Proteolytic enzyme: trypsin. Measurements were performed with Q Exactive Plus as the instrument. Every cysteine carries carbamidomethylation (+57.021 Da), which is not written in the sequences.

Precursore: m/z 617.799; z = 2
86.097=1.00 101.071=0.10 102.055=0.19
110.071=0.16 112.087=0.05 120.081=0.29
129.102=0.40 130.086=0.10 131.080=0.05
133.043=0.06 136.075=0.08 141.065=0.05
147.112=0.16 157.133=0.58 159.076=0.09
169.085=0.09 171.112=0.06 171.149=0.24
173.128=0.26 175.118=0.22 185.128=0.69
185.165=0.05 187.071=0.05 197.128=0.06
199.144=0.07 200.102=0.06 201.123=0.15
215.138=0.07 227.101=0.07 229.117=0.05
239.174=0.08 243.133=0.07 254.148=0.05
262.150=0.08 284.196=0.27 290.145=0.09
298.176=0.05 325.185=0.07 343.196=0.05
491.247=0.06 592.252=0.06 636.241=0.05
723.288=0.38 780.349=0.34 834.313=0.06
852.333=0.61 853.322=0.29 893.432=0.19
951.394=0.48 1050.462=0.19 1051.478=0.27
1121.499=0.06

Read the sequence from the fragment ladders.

The precursor has m/z 617.799 and charge 2+, which gives a neutral mass of 1233.583 Da.

y ions: C-terminus first, starting mass water plus a proton (19.018):
y1 175.118: +156.100 = R
y ion 592.252: +417.134 = a gap that this step does not resolve
y ion 723.288: +131.036 = M
y ion 852.333: +129.045 = E
y ion 951.394: +99.061 = V
y ion 1050.462: +99.068 = V
y ion 1121.499: +71.037 = A
Remainder from the last y ion to MH+: 113.09 = L/I

We read the b series from the N-terminus, starting from a proton (1.007):
b2 185.128: +184.121 = a mass that would fit A + L/I
b3 284.196: +99.068 = V

Reading, N- to C-terminus: LAVVEM[417.134 Da]R (unresolved stretches are given as masses). Any L could be I.

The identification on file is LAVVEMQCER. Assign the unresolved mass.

Gap 417.134 -> QC[+57.0215]E (417.132)
Whole peptide: calculated 1233.585 Da, measured 1233.583.

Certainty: 0.99
Fragment ions: 86.097 = imm(L/I), 101.071 = imm(Q), 102.055 = imm(E), 112.087 = imm(R-NH3), 133.043 = imm(C(cam)), 157.133 = a2, 171.112 = int(AV), 171.149 = int(VV-CO), 175.118 = y1, 185.128 = b2, 199.144 = int(VV), 201.123 = int(VE-CO), 229.117 = int(VE), 284.196 = b3, 592.252 = y4, 723.288 = y5, 834.313 = y6-H2O, 852.333 = y6, 951.394 = y7, 1050.462 = y8, 1121.499 = y9